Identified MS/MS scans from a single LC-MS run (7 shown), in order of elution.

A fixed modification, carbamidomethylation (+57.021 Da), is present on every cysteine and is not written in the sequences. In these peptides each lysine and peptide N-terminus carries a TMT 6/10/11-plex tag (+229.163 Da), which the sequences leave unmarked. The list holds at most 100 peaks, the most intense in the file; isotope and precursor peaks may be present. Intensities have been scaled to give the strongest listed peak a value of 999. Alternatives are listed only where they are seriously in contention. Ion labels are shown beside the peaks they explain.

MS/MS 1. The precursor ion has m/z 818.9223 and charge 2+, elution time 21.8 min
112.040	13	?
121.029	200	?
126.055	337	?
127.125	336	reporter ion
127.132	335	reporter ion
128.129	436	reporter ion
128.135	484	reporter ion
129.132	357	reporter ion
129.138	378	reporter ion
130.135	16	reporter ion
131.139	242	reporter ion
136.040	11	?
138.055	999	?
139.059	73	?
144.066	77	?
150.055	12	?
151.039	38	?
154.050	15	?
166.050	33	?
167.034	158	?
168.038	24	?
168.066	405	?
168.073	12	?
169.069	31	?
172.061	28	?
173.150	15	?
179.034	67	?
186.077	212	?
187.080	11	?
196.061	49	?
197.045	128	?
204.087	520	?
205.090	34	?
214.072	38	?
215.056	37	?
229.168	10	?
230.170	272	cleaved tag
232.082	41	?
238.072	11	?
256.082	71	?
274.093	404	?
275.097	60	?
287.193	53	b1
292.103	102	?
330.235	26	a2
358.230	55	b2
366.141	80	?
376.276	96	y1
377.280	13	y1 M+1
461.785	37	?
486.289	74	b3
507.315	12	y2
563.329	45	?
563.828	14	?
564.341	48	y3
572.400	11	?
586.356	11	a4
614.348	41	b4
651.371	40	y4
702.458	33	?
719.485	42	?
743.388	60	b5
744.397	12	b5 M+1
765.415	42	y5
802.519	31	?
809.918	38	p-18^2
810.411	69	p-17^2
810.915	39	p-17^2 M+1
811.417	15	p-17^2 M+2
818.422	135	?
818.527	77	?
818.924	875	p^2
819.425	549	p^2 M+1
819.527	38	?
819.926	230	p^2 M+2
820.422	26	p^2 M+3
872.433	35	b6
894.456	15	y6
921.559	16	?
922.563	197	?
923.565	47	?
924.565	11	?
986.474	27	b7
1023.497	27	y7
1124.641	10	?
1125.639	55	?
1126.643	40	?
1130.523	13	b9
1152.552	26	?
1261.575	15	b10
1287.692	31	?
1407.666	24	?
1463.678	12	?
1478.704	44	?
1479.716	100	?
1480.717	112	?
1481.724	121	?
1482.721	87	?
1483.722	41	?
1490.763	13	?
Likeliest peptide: GAQQEENSGMK
Match confidence: 0.90
Close rivals: none close

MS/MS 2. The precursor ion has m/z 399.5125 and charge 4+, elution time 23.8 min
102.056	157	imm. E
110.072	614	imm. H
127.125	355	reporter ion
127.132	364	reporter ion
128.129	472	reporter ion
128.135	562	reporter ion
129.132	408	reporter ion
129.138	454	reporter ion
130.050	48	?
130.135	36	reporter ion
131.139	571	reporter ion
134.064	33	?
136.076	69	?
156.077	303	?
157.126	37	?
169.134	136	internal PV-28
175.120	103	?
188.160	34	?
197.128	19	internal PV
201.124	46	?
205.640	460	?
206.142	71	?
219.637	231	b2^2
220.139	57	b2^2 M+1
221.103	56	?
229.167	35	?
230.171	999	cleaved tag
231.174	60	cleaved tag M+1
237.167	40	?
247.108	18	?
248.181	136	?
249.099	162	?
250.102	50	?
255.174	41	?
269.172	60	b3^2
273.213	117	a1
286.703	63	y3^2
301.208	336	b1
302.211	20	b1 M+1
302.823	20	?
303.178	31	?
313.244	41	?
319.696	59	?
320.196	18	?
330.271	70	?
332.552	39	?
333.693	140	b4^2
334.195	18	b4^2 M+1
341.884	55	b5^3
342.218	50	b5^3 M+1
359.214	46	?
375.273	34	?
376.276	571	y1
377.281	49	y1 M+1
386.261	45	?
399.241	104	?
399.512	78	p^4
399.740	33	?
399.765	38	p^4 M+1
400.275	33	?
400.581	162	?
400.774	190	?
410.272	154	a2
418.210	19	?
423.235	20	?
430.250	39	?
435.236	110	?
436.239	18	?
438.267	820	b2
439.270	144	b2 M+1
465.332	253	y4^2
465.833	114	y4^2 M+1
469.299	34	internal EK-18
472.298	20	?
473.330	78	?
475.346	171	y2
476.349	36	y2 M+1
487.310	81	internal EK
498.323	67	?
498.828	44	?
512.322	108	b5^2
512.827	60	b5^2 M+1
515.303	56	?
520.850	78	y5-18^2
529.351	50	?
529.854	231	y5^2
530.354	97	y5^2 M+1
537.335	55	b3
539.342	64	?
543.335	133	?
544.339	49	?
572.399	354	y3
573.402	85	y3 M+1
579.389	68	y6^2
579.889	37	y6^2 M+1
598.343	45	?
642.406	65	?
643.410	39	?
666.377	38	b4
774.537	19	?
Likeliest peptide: AHVEKPVK
Match confidence: 0.99
Close rivals: none close

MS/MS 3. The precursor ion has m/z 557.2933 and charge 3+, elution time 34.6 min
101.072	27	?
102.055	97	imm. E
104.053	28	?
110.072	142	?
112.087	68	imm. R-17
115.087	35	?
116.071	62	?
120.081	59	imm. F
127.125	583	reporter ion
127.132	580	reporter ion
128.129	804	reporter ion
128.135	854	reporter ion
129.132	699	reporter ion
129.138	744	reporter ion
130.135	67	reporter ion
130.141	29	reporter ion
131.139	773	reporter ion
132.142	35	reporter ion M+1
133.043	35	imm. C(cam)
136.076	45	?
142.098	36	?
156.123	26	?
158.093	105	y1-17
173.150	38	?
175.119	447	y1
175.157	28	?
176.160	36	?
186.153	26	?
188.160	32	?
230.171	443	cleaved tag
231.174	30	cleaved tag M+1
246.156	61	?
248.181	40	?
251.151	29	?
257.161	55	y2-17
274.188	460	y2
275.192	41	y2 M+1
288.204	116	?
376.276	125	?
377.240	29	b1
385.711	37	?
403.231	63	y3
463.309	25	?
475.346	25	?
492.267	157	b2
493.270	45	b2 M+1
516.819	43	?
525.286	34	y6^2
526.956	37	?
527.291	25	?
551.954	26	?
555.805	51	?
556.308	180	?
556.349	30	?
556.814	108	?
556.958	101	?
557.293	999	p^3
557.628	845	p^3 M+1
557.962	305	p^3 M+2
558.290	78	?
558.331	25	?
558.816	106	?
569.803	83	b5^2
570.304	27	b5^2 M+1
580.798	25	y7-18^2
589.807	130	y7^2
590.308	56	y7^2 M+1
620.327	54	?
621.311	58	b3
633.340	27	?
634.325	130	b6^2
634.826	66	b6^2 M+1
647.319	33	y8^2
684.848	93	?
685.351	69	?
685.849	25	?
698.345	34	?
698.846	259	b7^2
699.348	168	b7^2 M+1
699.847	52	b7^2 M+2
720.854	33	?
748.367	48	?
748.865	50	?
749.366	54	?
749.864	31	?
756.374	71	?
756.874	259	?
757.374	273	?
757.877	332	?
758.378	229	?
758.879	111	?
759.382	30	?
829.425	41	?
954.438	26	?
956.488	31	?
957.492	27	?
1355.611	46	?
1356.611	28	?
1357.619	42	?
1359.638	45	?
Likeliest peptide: FDECKEEVR
Match confidence: 0.99
Close rivals: none close

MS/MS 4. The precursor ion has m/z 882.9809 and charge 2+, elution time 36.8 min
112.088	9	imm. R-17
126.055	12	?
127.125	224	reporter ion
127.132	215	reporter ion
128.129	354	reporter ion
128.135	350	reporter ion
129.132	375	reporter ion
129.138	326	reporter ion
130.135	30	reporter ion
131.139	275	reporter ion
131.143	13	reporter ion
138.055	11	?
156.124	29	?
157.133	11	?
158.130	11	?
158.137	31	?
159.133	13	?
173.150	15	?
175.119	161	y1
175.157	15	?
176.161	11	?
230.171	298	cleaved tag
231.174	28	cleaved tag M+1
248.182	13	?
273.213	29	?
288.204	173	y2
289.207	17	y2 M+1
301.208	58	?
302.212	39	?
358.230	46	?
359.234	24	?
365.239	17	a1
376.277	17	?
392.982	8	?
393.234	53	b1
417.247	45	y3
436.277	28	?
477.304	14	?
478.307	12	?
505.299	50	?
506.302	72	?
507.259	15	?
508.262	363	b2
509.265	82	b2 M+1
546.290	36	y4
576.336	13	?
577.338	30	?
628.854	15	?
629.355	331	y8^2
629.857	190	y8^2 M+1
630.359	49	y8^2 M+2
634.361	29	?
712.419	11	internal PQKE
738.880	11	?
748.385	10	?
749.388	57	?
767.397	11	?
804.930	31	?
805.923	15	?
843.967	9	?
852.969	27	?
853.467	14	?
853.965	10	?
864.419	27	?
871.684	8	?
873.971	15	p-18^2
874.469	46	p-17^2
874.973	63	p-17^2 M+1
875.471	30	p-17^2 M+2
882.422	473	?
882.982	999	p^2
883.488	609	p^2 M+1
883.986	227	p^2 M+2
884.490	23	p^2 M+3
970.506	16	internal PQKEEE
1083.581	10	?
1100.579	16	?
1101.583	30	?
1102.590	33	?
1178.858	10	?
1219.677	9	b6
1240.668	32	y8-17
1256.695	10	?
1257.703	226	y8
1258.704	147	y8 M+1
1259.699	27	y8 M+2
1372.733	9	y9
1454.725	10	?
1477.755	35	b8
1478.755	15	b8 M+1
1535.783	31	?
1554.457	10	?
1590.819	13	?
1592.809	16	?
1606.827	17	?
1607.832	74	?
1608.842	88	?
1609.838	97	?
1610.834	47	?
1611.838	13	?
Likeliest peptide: YDPQKEEELR
Match confidence: 0.98
Close rivals: none close

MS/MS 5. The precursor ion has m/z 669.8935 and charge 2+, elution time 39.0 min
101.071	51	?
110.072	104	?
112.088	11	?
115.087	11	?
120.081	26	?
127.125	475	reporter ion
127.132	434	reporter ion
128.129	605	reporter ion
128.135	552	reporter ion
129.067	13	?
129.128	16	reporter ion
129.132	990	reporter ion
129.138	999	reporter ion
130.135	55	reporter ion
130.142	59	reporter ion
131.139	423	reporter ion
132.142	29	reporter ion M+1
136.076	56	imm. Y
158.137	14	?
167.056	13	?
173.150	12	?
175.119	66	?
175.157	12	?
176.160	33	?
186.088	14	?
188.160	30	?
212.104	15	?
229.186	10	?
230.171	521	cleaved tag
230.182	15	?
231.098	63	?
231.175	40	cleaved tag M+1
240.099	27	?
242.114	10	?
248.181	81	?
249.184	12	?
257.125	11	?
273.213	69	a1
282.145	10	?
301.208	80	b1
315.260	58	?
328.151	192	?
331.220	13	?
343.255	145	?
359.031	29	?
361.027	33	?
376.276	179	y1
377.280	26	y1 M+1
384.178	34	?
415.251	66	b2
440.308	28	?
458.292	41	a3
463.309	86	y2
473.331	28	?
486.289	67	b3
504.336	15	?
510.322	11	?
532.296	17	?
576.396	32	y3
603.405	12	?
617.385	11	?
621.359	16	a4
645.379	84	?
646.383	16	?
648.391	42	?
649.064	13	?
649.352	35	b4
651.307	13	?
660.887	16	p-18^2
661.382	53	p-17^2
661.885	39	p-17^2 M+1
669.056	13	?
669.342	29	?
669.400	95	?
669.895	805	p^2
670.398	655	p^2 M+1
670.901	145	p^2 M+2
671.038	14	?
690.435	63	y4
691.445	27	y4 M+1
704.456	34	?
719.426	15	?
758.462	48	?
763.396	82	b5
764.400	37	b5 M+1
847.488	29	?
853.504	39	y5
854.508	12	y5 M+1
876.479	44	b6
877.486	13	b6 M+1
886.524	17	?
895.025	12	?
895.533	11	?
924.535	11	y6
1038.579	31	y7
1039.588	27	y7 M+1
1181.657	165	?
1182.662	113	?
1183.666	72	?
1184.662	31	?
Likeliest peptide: ANAYNISK
Match confidence: 0.99
Close rivals: none close

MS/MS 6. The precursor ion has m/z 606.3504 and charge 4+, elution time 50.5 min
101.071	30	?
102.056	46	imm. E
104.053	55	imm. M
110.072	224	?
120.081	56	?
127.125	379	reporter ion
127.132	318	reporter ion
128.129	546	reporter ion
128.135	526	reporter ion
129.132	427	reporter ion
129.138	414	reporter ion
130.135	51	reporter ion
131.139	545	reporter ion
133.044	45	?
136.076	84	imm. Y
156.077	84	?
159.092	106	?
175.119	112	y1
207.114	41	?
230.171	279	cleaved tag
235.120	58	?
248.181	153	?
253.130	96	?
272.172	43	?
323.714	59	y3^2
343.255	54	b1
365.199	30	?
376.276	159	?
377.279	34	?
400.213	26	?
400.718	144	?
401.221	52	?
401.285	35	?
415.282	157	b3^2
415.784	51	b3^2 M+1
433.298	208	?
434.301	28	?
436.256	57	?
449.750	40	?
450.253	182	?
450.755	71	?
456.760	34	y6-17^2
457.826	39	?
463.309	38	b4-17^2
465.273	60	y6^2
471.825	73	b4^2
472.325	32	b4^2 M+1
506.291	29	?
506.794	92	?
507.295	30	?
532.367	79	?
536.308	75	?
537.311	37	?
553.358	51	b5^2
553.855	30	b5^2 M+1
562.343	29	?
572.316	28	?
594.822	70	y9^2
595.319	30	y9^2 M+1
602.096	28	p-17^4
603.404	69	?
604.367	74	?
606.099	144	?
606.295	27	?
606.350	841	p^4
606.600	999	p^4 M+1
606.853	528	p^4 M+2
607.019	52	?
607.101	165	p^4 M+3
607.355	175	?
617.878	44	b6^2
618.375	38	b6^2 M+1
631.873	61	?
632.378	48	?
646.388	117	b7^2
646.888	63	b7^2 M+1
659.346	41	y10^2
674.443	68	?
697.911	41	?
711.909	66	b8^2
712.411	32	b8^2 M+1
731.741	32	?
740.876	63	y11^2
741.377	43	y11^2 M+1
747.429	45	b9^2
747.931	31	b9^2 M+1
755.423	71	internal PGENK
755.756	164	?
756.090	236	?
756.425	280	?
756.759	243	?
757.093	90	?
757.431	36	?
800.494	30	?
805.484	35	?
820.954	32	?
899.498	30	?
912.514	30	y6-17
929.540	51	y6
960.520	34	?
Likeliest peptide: LKEIYEGMAPGENKR
Match confidence: 0.99
Close rivals: none close

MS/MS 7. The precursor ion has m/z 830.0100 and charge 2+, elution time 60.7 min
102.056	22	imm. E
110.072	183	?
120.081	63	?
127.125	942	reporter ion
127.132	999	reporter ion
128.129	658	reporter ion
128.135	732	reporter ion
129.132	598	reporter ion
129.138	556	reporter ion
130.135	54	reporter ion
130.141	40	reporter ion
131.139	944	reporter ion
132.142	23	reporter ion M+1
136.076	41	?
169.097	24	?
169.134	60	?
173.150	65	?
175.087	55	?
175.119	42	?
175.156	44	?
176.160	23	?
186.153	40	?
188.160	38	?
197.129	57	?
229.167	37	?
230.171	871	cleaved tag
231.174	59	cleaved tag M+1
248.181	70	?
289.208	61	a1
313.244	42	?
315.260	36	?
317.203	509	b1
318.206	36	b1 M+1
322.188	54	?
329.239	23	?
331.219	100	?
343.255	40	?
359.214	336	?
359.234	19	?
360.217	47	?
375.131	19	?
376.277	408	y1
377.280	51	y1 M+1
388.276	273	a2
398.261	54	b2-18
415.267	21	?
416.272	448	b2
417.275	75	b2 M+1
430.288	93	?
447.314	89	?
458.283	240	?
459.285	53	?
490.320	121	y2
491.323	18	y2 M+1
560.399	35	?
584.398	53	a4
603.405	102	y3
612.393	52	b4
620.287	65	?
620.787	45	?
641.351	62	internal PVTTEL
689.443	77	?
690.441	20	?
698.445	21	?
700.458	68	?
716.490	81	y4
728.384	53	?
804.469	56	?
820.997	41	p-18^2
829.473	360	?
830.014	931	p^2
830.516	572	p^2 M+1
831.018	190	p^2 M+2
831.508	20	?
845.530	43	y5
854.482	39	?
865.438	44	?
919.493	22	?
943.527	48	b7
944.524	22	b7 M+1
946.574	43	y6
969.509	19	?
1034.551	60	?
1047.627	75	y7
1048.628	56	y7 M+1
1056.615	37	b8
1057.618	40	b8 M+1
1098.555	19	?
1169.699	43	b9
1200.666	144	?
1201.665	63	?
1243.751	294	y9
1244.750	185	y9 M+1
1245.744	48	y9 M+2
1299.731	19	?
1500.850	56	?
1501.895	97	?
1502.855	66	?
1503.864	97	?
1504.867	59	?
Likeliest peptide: SVPVTTELLNK
Match confidence: 0.99
Close rivals: none close
Further peaks fit a co-eluting peptide: EVPALDDELAK, 2+, precursor 829.48. Ions: y2 447.31, b2 458.28, y3 560.40, y4 689.44, y5 804.47, b6 854.48, y6 919.49, b7 969.51, b8 1098.56, y9 1200.67, y10 1299.73

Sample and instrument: Organism: Oreochromis niloticus niloticus. Nile tilapia were infected with a virulent Streptococcus agalactiae strain (HN016) or its attenuated passage-derived strain (YM001), alongside uninfected controls, to study how the pathogen causes acute meningitis. Host tissues were analysed by TMT-labelled quantitative proteomics with high-pH peptide fractionation. Sample details: fraction: 5. Digestion enzyme: trypsin. MS/MS on Q Exactive, fragmentation by HCD.